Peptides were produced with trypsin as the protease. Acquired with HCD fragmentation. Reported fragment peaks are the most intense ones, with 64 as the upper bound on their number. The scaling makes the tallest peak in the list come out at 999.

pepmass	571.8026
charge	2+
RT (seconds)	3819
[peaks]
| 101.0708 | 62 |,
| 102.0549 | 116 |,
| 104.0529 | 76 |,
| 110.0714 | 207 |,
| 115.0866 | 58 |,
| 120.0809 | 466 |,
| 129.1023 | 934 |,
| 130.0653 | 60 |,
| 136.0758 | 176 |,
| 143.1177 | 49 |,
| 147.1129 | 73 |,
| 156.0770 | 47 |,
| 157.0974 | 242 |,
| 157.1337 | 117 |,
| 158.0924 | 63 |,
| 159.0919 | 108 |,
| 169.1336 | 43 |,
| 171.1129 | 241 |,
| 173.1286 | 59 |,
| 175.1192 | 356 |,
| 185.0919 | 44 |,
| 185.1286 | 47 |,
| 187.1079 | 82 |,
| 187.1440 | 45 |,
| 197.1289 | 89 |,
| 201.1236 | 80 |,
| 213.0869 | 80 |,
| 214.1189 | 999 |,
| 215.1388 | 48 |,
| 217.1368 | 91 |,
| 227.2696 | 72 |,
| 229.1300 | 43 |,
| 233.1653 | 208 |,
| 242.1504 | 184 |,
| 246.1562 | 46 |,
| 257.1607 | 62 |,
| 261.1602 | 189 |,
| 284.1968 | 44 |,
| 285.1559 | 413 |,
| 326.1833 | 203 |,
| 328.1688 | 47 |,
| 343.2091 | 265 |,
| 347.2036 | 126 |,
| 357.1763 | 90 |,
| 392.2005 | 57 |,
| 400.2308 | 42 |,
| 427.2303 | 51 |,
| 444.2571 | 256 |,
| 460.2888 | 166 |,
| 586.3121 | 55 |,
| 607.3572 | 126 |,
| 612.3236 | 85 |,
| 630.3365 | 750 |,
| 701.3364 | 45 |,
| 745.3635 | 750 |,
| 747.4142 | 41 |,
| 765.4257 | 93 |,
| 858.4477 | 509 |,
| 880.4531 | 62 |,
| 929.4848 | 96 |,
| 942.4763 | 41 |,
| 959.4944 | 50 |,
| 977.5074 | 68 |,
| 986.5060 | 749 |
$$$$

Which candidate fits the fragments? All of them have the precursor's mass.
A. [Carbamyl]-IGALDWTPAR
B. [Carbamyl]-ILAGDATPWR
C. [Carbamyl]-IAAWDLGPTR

A, namely [Carbamyl]-IGALDWTPAR.

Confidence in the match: 90%
Peak identities:
a1+	129.1023
b1+	157.0974
internal AL-CO	157.1337
y1-NH3+	158.0924
imm(W)	159.0919
y1+	175.1192
internal AL	185.1286
b2+	214.1189
y2-NH3+	229.1300
internal GAL	242.1504
y2+	246.1562
a3+	257.1607
b3+	285.1559
y3-NH3+	326.1833
y3+	343.2091
internal GALD	357.1763
y4-NH3+	427.2303
y4+	444.2571
y5-H2O+	612.3236
y5+	630.3365
y6+	745.3635
y7+	858.4477
y8+	929.4848
y9+	986.5060